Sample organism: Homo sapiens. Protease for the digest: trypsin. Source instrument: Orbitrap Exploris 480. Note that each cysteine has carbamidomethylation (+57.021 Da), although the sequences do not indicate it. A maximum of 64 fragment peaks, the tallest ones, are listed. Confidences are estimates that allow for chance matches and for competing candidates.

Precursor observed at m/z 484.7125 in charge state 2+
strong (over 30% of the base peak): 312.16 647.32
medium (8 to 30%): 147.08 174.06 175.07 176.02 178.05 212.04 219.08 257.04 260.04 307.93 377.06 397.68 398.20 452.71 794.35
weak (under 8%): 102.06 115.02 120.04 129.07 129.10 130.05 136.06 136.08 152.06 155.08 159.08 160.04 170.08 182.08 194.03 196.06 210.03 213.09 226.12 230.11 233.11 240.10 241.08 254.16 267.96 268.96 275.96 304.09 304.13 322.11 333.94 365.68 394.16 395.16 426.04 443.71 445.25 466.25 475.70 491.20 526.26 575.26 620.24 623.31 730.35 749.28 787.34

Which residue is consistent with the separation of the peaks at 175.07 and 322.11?
With a residue mass of 147.04, methionine (M) with oxidation matches the gap of 147.04.

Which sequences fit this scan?
SSM(+15.99)PRPDY (prob. 85%)

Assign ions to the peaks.
182.08  y1
394.16  y3
647.32  y5
794.35  y6
397.68  y6++
175.07  b2
322.11  b3
575.26  b5
787.34  b7
730.35  y6-CH4SO
365.68  y6-CH4SO++
304.09  b3-H2O
147.08  a2
452.71  precursor-CH4SO++
475.70  precursor-H2O++
136.08  Y immonium

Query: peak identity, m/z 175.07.
At m/z 175.07 the ion is b2, which denotes the first 2 residues (SS), charge 1+.

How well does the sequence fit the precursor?
theoretical_mz=484.7107; error=+3.6 ppm.

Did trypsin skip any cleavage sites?
No.